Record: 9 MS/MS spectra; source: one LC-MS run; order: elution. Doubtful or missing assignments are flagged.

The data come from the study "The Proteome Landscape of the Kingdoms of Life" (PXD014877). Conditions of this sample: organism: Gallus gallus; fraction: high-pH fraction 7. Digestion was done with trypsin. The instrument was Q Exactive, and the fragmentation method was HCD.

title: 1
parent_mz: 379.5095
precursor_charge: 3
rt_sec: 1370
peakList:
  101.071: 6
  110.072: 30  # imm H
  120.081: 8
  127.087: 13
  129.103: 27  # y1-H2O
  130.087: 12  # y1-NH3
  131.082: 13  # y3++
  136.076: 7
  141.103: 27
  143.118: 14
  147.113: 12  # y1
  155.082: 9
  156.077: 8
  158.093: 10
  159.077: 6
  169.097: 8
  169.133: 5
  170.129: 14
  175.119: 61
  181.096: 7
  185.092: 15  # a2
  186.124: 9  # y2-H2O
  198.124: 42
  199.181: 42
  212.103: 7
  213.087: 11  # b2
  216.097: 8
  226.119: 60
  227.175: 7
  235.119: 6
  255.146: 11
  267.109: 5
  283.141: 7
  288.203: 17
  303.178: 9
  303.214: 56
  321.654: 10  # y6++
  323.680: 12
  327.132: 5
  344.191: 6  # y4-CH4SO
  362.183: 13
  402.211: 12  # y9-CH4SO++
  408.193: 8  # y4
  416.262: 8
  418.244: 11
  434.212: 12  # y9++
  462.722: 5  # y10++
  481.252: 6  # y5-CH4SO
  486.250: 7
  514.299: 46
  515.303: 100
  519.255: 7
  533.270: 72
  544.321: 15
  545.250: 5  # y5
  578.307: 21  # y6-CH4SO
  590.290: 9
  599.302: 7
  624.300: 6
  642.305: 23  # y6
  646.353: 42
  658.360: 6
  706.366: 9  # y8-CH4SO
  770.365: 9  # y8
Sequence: PDGPGAPHM(+15.99)GGK
Conf.: good, 90%
Modifications: oxidation on M9; Molecular formula: C47H73N15O16S; Monoisotopic mass: 1135.5080 Da; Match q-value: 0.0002; Neutral mass: 1135.507 Da; Stretches of unproven order: P1-D2, G5-A6

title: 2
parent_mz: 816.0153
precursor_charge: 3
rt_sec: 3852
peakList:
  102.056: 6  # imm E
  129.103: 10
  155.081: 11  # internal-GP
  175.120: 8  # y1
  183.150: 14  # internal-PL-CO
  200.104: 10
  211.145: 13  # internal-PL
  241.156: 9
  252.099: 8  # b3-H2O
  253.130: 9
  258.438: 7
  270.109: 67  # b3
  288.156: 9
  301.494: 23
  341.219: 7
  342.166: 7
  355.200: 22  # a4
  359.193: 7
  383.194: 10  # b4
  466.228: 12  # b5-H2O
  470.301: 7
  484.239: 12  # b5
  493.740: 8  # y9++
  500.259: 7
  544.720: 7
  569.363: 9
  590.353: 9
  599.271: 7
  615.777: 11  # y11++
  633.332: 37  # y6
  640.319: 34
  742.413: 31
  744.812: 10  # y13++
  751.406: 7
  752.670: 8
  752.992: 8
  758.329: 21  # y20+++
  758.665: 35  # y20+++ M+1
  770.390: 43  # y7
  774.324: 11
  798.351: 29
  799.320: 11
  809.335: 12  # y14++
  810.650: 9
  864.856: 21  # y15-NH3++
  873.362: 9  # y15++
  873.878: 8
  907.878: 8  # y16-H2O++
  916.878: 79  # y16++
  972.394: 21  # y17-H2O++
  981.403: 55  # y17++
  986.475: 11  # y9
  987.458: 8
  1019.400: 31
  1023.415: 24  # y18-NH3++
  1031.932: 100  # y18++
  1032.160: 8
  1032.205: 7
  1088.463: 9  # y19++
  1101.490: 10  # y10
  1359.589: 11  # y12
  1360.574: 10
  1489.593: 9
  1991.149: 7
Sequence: N(+0.98)GPLTESQEEEEDSEHGSNLSR with an M+1 precursor
Conf.: good, 90%
Modifications: deamidation on N1; Molecular formula: C96H149N29O46; Monoisotopic mass: 2444.0211 Da; Neutral mass: 2445.024 Da (M+1 peak); Stretches of unproven order: N1-G2, S14-E15, G17-S21

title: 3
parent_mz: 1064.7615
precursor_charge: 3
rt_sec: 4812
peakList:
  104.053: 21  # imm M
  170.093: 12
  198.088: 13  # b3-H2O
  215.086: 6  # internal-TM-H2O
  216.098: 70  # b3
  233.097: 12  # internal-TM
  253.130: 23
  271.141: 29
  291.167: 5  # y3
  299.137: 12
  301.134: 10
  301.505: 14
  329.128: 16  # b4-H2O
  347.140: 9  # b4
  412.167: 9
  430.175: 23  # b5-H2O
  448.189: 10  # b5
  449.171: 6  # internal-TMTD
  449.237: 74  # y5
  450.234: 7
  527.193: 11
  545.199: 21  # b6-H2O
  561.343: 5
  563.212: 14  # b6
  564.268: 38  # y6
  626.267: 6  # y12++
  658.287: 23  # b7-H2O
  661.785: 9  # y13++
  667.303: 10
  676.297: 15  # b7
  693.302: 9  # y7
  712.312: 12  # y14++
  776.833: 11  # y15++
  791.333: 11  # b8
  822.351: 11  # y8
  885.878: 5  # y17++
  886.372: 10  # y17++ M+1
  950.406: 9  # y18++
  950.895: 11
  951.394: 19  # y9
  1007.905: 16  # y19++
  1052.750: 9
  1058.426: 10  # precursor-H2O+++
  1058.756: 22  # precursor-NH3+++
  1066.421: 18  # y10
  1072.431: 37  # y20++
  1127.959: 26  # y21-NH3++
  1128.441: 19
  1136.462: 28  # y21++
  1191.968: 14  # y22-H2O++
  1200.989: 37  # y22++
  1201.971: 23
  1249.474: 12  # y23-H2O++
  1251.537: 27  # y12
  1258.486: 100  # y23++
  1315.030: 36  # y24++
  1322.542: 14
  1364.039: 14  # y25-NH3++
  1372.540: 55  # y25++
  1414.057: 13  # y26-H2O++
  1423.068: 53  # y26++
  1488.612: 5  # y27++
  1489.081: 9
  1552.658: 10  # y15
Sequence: GGTMTDLDEQEDESMETAGKDEEEN(+0.98)GTGSK with an M+1 precursor
Conf.: good, 90%
Modifications: deamidation on N25; Molecular formula: C123H195N33O62S2; Monoisotopic mass: 3190.2562 Da; Neutral mass: 3191.263 Da (M+1 peak); Stretches of unproven order: G1-T3, S14-M15, G19-K20, G26-T27, G28-K30

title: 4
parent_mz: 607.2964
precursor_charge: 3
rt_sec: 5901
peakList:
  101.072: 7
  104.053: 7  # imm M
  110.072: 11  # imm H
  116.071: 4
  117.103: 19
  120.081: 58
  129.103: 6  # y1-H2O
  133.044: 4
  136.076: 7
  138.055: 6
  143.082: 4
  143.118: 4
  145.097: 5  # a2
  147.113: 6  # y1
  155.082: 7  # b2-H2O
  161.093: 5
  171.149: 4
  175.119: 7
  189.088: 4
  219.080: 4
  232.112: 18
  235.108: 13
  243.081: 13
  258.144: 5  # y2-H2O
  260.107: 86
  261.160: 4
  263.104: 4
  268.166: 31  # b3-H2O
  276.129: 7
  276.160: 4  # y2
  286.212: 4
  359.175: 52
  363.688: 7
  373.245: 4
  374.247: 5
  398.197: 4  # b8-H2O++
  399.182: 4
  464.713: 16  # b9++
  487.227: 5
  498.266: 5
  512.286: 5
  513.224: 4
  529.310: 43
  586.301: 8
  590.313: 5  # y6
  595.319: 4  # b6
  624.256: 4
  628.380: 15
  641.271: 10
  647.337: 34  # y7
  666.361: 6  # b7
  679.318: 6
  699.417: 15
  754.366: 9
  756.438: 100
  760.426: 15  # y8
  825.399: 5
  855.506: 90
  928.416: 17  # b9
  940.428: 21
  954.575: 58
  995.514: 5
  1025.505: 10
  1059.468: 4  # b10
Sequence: TAIHTAAM(+15.99)DMLGGSGIEK with an M+1 precursor
Conf.: good, 90%
Modifications: oxidation on M8; Molecular formula: C75H127N21O27S2; Monoisotopic mass: 1817.8652 Da; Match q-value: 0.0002; Neutral mass: 1818.867 Da (M+1 peak); Stretches of unproven order: T1-A6, M8-D9, G13-I16

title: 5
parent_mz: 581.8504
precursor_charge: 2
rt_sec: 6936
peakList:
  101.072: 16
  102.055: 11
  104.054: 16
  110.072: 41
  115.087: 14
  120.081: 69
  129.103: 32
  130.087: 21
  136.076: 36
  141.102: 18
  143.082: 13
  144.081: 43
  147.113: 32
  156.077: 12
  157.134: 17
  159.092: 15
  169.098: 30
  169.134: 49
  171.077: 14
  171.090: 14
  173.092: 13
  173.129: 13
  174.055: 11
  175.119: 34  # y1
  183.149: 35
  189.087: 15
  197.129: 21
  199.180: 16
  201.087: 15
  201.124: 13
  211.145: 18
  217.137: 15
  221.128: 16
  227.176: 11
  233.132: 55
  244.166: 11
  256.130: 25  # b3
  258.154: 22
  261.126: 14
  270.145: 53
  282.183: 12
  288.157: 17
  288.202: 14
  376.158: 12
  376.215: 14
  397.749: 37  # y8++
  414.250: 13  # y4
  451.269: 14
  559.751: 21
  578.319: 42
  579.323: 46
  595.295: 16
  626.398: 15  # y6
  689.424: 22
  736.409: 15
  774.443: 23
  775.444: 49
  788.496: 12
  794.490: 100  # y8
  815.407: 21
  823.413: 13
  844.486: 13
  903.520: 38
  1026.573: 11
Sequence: SAPLPAIVPAAR
Conf.: fair, 65%
Neutral mass: 1161.686 Da

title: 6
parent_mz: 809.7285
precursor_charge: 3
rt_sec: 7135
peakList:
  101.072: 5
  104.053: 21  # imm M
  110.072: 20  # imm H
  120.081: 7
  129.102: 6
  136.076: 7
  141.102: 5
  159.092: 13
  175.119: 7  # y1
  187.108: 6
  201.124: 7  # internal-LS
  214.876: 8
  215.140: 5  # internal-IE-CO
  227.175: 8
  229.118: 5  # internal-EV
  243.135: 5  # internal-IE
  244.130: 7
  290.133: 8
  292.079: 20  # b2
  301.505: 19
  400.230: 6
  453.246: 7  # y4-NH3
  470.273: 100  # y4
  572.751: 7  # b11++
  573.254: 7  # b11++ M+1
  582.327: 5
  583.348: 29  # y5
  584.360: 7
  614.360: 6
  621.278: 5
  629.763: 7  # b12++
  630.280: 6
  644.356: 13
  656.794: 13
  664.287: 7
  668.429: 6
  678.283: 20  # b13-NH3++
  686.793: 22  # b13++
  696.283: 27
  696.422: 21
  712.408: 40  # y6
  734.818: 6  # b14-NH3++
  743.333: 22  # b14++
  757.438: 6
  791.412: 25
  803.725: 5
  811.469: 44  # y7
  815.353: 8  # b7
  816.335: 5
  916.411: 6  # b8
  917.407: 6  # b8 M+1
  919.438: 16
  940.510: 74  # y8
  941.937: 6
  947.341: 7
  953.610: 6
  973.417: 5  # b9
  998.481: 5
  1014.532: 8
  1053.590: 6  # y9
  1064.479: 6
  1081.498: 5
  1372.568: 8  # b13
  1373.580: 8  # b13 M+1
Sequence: MC(+57.02)LSSHVTGNGNNIEVEIPPTR with an M+2 precursor
Conf.: firm, 99%
Modifications: carbamidomethylation on C2; Molecular formula: C100H165N31O35S2; Monoisotopic mass: 2424.1526 Da; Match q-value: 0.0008; Neutral mass: 2426.164 Da (M+2 peak); Stretches of unproven order: M1-C2, L3-V7, N10-G11, P19-T21

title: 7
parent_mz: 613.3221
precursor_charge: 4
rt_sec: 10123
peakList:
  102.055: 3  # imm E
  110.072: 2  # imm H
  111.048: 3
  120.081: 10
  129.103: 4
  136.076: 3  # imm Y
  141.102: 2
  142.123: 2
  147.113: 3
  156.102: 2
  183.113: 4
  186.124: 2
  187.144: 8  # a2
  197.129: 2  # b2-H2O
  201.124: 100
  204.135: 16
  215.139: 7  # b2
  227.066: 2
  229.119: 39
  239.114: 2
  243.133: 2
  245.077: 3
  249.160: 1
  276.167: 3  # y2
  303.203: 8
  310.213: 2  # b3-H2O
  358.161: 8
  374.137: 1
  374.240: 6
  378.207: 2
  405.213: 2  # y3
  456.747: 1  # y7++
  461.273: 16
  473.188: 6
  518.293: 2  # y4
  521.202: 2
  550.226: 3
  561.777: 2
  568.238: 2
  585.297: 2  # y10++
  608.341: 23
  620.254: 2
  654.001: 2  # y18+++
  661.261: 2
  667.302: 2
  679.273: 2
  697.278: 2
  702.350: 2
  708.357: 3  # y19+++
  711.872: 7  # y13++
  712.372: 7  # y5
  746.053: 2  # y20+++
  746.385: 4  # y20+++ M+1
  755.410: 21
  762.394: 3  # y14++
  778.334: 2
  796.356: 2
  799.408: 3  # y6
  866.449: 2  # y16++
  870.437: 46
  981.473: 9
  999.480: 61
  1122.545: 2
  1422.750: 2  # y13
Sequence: LTLYDIAHTPGVAADLSH(+57.02)IETR
Conf.: tentative, 40%
Neutral mass: 2449.259 Da

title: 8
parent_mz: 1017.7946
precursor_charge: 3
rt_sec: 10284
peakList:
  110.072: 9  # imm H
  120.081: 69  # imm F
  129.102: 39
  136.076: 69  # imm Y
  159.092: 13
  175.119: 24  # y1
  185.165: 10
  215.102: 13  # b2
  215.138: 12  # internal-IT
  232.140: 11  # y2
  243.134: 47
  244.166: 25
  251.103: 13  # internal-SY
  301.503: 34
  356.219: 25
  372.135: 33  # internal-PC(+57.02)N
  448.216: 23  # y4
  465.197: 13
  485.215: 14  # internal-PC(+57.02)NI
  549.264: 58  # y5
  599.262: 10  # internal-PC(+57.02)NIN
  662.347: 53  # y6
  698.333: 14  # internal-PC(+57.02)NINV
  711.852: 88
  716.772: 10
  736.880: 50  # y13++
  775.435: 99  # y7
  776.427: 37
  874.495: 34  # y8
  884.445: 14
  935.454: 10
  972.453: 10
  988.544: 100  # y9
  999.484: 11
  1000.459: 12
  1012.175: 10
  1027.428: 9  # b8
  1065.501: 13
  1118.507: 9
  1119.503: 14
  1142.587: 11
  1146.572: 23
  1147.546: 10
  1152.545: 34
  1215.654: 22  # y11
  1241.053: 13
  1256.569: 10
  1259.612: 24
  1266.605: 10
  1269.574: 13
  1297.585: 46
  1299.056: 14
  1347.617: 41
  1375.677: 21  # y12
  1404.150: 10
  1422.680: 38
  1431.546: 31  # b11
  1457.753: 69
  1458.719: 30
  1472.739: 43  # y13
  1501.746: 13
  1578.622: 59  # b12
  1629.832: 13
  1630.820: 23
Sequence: VDYDFSYHQM(+15.99)EFPC(+57.02)NINVLITSEGR with an M+1 precursor
Conf.: firm, 99%
Modifications: oxidation on M10 and carbamidomethylation on C14; Molecular formula: C134H196N34O44S2; Monoisotopic mass: 3049.3586 Da; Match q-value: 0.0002; Neutral mass: 3050.362 Da (M+1 peak); Stretches of unproven order: V1-D2, Y3-H8, Q9-E11, N15-I16, S22-E23

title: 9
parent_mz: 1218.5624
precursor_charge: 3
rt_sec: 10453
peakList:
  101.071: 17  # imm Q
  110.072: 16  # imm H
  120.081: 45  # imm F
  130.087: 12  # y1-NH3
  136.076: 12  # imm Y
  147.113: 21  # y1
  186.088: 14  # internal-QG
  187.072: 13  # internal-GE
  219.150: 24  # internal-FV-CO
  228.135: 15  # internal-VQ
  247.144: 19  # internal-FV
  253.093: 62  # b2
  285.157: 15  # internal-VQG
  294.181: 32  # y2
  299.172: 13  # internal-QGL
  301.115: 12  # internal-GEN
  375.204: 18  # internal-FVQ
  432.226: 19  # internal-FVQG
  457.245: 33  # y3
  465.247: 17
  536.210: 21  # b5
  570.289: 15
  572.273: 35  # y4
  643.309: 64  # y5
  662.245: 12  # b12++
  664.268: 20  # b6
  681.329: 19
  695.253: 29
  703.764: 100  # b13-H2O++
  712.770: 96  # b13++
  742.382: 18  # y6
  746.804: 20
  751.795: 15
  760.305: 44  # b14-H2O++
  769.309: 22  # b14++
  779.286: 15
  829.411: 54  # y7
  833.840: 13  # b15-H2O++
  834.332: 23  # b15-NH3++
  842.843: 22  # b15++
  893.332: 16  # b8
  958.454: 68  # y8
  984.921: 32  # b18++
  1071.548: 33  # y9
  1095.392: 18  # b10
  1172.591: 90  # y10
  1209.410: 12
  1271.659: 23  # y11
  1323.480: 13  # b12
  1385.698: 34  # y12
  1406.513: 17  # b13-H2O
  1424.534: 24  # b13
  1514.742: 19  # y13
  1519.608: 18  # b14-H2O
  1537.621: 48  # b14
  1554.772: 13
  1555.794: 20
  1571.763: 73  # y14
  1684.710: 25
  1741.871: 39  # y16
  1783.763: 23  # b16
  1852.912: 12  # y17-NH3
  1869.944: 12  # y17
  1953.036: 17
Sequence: HDPGEQDNSDNNTIFVQGLGENVTIESVADYFK with an M+1 precursor
Conf.: firm, 99%
Modifications: none; Molecular formula: C157H234N42O59; Monoisotopic mass: 3651.6601 Da; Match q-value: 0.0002; Neutral mass: 3652.665 Da (M+1 peak); Stretches of unproven order: H1-D2, P3-E5, D7-N8, S9-D10